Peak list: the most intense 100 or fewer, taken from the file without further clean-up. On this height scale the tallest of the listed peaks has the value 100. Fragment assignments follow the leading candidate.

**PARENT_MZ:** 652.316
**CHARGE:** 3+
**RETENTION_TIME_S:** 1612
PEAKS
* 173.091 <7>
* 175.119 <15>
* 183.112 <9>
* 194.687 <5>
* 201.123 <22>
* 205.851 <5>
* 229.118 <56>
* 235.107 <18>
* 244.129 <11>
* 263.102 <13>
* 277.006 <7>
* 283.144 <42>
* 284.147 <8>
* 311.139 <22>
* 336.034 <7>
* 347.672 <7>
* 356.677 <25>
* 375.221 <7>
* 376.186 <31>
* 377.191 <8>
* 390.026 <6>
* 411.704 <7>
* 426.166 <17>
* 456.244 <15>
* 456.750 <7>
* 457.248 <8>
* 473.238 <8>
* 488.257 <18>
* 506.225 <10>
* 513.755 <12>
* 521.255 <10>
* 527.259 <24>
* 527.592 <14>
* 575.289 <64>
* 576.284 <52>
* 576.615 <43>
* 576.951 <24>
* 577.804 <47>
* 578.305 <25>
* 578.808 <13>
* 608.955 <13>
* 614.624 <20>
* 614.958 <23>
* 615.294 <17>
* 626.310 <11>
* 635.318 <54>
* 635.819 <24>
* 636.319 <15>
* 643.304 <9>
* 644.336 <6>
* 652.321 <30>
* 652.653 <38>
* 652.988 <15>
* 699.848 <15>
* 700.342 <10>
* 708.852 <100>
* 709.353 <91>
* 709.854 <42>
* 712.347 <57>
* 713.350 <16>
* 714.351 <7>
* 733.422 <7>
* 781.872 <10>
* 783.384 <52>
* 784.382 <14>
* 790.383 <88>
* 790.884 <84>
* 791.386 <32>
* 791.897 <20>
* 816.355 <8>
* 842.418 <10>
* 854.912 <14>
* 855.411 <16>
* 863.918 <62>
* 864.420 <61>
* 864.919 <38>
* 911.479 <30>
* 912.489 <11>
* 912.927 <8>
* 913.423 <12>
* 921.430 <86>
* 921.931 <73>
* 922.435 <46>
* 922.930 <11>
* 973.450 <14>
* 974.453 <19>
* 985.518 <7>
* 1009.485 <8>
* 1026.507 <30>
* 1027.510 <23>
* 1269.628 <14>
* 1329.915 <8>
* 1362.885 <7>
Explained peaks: y1 (175.12); y4 (488.26); y5 (575.29); y6 (712.35); y6^2+ (356.68); y7 (783.38); y8 (911.48); y8^2+ (456.24); y9 (1026.51); y9^2+ (513.76); y10^2+ (577.80); y11 (1269.63); y11^2+ (635.32); y12^2+ (708.85); y13^2+ (790.38); y13^3+ (527.26); y14^2+ (863.92); y14^3+ (576.28); y15^2+ (921.43); y15^3+ (614.62); b2 (229.12); b3 (376.19); y6-H2O^2+ (347.67); y9-NH3 (1009.49); y11-H2O^2+ (626.31); y12-H2O^2+ (699.85); y13-NH3^2+ (781.87); y14-H2O^2+ (854.91); a2 (201.12); p^3+ (652.32); internal DF-CO (235.11); internal DK (244.13); internal DF (263.10); internal FY-CO (283.14); internal FY (311.14); internal DFY (426.17); internal FDKD (506.23); internal FY-CO M+1 (284.15); b3 M+1 (377.19); y8^2+ M+1 (456.75); y8^2+ M+2 (457.25); y13^3+ M+1 (527.59); y14^3+ M+1 (576.62); y14^3+ M+2 (576.95); y10^2+ M+1 (578.31); y10^2+ M+2 (578.81); y15^3+ M+1 (614.96); y15^3+ M+2 (615.29); y11^2+ M+1 (635.82); y11^2+ M+2 (636.32); p^3+ M+1 (652.65); p^3+ M+2 (652.99); y12^2+ M+1 (709.35); y12^2+ M+2 (709.85); y6 M+1 (713.35); y6 M+2 (714.35); y7 M+1 (784.38); y13^2+ M+1 (790.88); y13^2+ M+2 (791.39); y14-H2O^2+ M+1 (855.41); y14^2+ M+1 (864.42); y14^2+ M+2 (864.92); y8 M+1 (912.49); y15^2+ M+1 (921.93); y15^2+ M+2 (922.44); y15^2+ M+3 (922.93); y9 M+1 (1027.51)
Candidate sequences:
#1 IDFYFDKDKAHSNQAR | 99%
Mods: none; Formula: C87H127N25O27; Explained intensity: 90%; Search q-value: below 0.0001; From protein: Metallophosphoesterase (Fjoh_3473, A5FE85); Location: 284-299; Organism: Flavobacterium johnsoniae; Neutral mass: 1953.926 Da

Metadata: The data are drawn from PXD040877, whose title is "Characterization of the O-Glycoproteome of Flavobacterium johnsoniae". Sample species: Flavobacterium johnsoniae UW101. Peptides were produced with trypsin as the protease. The mass spectrometer used for acquisition was Orbitrap Fusion Lumos.